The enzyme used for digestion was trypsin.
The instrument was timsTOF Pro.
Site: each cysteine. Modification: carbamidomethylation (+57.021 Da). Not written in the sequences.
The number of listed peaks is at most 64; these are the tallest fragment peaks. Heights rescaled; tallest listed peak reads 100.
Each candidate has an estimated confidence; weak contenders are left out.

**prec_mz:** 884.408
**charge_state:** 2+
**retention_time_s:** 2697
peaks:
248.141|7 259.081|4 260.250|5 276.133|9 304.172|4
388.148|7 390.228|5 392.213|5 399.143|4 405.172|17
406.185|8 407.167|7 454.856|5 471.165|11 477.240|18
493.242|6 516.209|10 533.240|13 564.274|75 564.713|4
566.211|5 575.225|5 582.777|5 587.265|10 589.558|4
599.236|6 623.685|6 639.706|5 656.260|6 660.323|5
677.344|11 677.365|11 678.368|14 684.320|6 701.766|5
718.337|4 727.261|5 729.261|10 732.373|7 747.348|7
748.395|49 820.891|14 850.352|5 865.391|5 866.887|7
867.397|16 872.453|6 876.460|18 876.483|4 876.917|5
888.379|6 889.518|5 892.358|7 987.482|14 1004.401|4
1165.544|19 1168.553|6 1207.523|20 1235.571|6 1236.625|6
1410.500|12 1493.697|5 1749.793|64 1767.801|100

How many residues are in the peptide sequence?
A total of 15 residues.

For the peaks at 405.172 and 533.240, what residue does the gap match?
Gap 128.068: glutamine (Q), residue mass 128.059.

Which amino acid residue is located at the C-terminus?
Arginine, symbol R.

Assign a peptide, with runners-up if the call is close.
QFEQACQQALSSSQR - 0.99

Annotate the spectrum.
a2 = 248.141, b2 = 276.133, b3-NH3 = 388.148, b3 = 405.172, y4 = 477.240, b4-NH3 = 516.209, b4 = 533.240, y5 = 564.274, y10²⁺ = 582.777, y6-NH3 = 660.323, y6 = 677.365, y7 = 748.395, y8 = 876.460, b7 = 892.358, y9-NH3 = 987.482, y11 = 1235.571, p = 1767.801

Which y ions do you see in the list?
y4, y5, y6, y7, y8, y10 and y11.

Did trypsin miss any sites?
It has none.

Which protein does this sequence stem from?
Cell wall alpha-1,3-glucan synthase ags1 (ags1, Q9USK8), residues 1571 to 1585.